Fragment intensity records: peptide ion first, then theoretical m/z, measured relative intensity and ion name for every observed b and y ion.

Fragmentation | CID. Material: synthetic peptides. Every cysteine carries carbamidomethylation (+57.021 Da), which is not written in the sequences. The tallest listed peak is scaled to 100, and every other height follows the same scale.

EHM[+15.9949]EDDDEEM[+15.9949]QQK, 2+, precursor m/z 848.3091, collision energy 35
267.109 12 b2
387.124 49 b6^2+
414.144 25 b3
550.265 14 y4
641.741 41 y10^2+
679.308 60 y5
773.241 53 b6
775.256 100 b12^2+
808.351 78 y6
923.378 28 y7
1038.404 61 y8
1153.431 54 y9
1282.474 42 y10
1421.447 16 b11
1429.509 41 y11

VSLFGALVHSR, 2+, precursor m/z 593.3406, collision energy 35
175.119 1 y1
187.108 2 b2
262.151 12 y2
300.192 6 b3
306.185 1 y5^2+
341.703 1 y6^2+
370.214 6 y7^2+
399.210 41 y3
443.748 38 y8^2+
447.260 7 b4
498.278 45 y4
500.290 63 y9^2+
504.282 8 b5
506.285 1 b10^2+
543.806 41 y10^2+
575.319 9 b6
611.362 40 y5
682.399 25 y6
688.403 10 b7
739.421 100 y7
787.471 7 b8
886.489 52 y8
924.530 16 b9
999.573 8 y9
1011.562 3 b10
1086.605 2 y10

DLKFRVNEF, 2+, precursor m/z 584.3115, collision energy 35
166.086 1 y1
229.118 2 b2
295.129 1 y2
330.695 1 b5^2+
357.213 2 b3
380.229 2 b6^2+
406.208 1 y6^2+
409.172 1 y3
437.251 4 b7^2+
470.256 46 y7^2+
501.772 26 b8^2+
504.282 7 b4
508.240 1 y4
526.798 100 y8^2+
660.383 5 b5
664.341 13 y5
759.451 6 b6
811.410 52 y6
873.494 6 b7
939.505 10 y7
1002.537 2 b8
1052.589 1 y8

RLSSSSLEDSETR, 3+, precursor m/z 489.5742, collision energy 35
175.119 7 y1
179.116 3 b3^2+
203.108 1 y3^2+
246.624 2 y4^2+
266.148 1 b5^2+
270.192 3 b2
276.167 24 y2
304.138 8 y5^2+
309.664 1 b6^2+
357.224 39 b3
366.206 22 b7^2+
368.659 16 y6^2+
405.209 19 y3
425.201 14 y7^2+
430.727 100 b8^2+
444.257 5 b4
468.717 15 y8^2+
492.241 1 y4
512.233 2 y9^2+
531.757 26 b10^2+
555.749 2 y10^2+
596.278 19 b11^2+
599.265 3 y11^2+
607.268 77 y5
618.321 38 b6
646.802 6 b12^2+
655.807 3 y12^2+
731.405 36 b7
736.311 51 y6
849.395 4 y7
860.447 7 b8
936.427 1 y8
975.474 1 b9
1191.549 1 b11

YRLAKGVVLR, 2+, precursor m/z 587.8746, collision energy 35
175.119 17 y1
272.184 1 y5^2+
288.203 5 y2
316.698 1 b5^2+
320.172 29 b2
336.232 4 y6^2+
345.208 1 b6^2+
371.750 3 y7^2+
387.271 7 y3
394.742 5 b7^2+
428.292 8 y8^2+
433.256 5 b3
444.277 3 b8^2+
486.340 5 y4
500.819 8 b9^2+
504.293 9 b4
506.343 13 y9^2+
543.361 48 y5
632.388 16 b5
671.456 29 y6
689.409 4 b6
742.493 44 y7
788.478 14 b7
855.577 100 y8
887.546 19 b8
1000.630 50 b9
1011.679 1 y9

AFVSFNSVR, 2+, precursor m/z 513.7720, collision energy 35
175.119 3 y1
219.113 47 b2
274.187 4 y2
311.669 1 y5^2+
318.181 33 b3
355.185 1 y6^2+
361.219 8 y3
404.719 44 y7^2+
475.262 18 y4
478.253 5 y8^2+
552.282 6 b5
622.331 24 y5
666.325 4 b6
709.363 100 y6
753.357 2 b7
808.431 85 y7
852.425 4 b8
955.500 1 y8

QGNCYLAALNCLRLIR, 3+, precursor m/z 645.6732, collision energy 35
186.087 1 b2
201.147 1 y3^2+
279.198 1 y4^2+
288.203 1 y2
300.130 5 b3
335.740 1 y5^2+
401.287 2 y3
415.755 2 y6^2+
460.161 3 b4
472.777 20 y7^2+
529.319 15 y8^2+
557.388 2 y4
564.837 54 y9^2+
600.356 100 y10^2+
623.224 6 b5
656.898 86 y11^2+
670.472 1 y5
736.308 1 b6
738.429 53 y12^2+
807.345 3 b7
818.445 15 y13^2+
824.408 2 b14^2+
830.503 2 y6
875.466 14 y14^2+
903.977 8 y15^2+
944.546 1 y7
991.467 1 b9
1057.630 1 y8
1128.667 1 y9
1378.624 1 b12

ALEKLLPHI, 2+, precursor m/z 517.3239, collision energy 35
185.128 8 b2
240.152 7 y4^2+
269.161 15 y2
278.179 1 b5^2+
314.171 4 b3
360.742 4 y6^2+
366.214 63 y3
383.247 3 b7^2+
425.263 13 y7^2+
442.266 6 b4
451.777 100 b8^2+
479.298 15 y4
481.805 8 y8^2+
555.350 14 b5
592.382 18 y5
668.434 47 b6
720.477 13 y6
765.487 17 b7
849.519 18 y7
902.546 2 b8
962.603 1 y8